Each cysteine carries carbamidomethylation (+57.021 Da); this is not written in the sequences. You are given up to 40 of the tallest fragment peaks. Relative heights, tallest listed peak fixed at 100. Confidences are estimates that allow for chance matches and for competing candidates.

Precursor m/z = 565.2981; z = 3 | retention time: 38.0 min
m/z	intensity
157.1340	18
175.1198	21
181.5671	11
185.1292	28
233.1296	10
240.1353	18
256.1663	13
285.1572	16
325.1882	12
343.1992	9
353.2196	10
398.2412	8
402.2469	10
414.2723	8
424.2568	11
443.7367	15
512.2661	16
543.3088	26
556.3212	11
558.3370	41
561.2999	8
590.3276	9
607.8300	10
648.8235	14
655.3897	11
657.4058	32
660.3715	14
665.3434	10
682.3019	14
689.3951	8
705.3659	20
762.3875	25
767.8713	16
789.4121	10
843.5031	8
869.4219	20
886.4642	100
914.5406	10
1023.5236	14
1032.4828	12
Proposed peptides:
1. K(+42.01)NLCLHPEVSK(+42.01)ER, 90%
Elemental formula: C72H120N22O23S; Precursor mass error: +6.3 ppm; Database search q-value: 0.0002; Protein match: General transcription and DNA repair factor IIH helicase subunit XPD/RAD3 (RAD3, P06839); Residues: 112-124; Order taken from the database: C4-L5, S10-E12
Labelled peaks: 175.1198 [y1], 561.2999 [y4], 660.3715 [y5], 789.4121 [y6], 886.4642 [y7], 443.7367 [y7^2+], 1023.5236 [y8], 512.2661 [y8^2+], 648.8235 [y10^2+], 705.3659 [y11^2+], 762.3875 [y12^2+], 285.1572 [b2], 398.2412 [b3]

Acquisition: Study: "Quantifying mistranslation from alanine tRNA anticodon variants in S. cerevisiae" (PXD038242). This one is from Saccharomyces cerevisiae. Experimental condition: material: cells; medium: medium lacking leucine and uracil. The peptides result from digestion with trypsin. For these measurements the instrument was Orbitrap Eclipse and fragmentation was done by HCD.